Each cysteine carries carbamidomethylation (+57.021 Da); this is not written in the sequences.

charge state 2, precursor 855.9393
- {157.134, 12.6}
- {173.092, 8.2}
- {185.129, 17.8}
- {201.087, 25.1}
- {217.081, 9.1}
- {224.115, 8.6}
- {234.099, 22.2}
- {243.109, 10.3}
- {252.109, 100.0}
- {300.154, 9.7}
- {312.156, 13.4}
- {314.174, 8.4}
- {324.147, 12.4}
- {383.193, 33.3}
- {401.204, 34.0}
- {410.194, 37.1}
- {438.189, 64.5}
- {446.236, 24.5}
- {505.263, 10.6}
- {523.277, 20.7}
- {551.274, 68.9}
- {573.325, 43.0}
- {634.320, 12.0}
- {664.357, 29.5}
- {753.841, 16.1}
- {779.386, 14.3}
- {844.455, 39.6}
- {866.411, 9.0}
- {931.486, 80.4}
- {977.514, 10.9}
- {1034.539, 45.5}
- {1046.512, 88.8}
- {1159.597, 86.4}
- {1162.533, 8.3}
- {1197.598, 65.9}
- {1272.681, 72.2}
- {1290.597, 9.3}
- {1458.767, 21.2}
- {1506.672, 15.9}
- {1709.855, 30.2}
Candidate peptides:
* ALDTIYGTTTTPSELK (90%)
Elemental formula: C75H123N17O28
Theoretical neutral mass: 1709.8723 Da
Precursor mass error: -4.8 ppm
Explained intensity: 22%
Bonds covered: 7 of 15
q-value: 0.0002
Observed mass: 1709.864 Da
Order taken from the database: A1-L2, P12-K16
Fragment matches: 1197.598 y11, 1034.539 y10, 573.325 y5, 401.204 b4, 383.193 b4-H2O, 185.129 b2, 157.134 a2, 977.514 y9, 300.154 b3
Likely co-fragmented peptide: GGHWLIDSPISTPSSR (2+), giving 252.109 b3, 438.189 b4, 446.236 y4, 551.274 b5, 634.320 y6, 664.357 b6, 779.386 b7, 844.455 y8, 866.411 b8, 931.486 y9, 1046.512 y10, 1159.597 y11, 1272.681 y12, 1458.767 y13

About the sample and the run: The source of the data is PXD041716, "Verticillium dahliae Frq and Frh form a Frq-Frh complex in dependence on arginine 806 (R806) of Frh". The sample was sourced from Verticillium dahliae JR2. Sample conditions: strain: JR2; material: mycelium; medium: simulated xylem medium; time: 2 days; extract: GFP pull-down eluate. The digestion used trypsin. MS instrument: Q Exactive HF. Peaks come from MaxQuant's processed lists, in which most multiply charged fragments are given as 1+.